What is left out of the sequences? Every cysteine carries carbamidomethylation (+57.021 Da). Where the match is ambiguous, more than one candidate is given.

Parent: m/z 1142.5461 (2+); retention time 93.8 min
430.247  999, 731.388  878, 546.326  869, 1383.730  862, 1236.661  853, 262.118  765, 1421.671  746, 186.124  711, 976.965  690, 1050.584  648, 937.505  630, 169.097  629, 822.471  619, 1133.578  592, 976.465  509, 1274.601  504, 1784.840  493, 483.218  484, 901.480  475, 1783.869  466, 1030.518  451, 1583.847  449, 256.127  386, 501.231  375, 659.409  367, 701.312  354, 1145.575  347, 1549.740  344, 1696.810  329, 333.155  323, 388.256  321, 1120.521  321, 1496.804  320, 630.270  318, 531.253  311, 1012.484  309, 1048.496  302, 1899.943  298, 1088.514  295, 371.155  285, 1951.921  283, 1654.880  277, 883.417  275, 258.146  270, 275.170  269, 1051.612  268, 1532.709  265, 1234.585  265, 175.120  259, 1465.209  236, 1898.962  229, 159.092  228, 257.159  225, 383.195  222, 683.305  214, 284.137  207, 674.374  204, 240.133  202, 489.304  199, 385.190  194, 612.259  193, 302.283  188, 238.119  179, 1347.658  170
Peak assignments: 430.247 y3 +PWK; 674.374 y5 +PF; 731.388 y6 +G; 901.480 y8 +GI; 1030.518 y9 +E; 1145.575 y10 +D; 1274.601 y11 +E; 1421.671 y12 +F; 1549.740 y13 +Q; 1696.810 y14 +F; 976.465 y17++ +PAS; 262.118 b2 +FN; 333.155 b3 +A; 1951.921 b18; 1532.709 y13-NH3; 883.417 y15-H2O++; 240.133 internal APA; 531.253 internal PASFQ; 159.092 Imm-W; 976.965 y17++ 13C
Match: FNAPASFQFEDEGIGPFPWK
How sure: 90%
Monoisotopic mass: 2283.0637 Da
Error: +6.1 ppm
Bond coverage: 13 of 19
From protein: Uncharacterized protein (Esi_0135_0027, D7FJN0)
Residues: 59-78
Observed mass: 2283.078 Da
Probable second peptide in the scan: EAGKDEASLFWLDYLGTLQK, 2+, precursor 1142.58. Ions: 275.170 y2; 388.256 y3; 489.304 y4; 501.231 b5; 546.326 y5; 630.270 b6; 659.409 y6; 701.312 b7; 822.471 y7; 937.505 y8; 1048.496 b10; 1050.584 y9; 1236.661 y10; 1347.658 b12; 1383.730 y11; 1583.847 y13; 1654.880 y14; 1898.962 y16

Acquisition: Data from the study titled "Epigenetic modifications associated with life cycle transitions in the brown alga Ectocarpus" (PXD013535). Taxon: Ectocarpus siliculosus. Conditions of this sample: strain: Ec32; material: histones from isolated nuclei; extract: acid-extracted histones, SDS-PAGE gel band, protease digest. Enzyme used for proteolysis: trypsin. Setup: Q Exactive HF-X, HCD.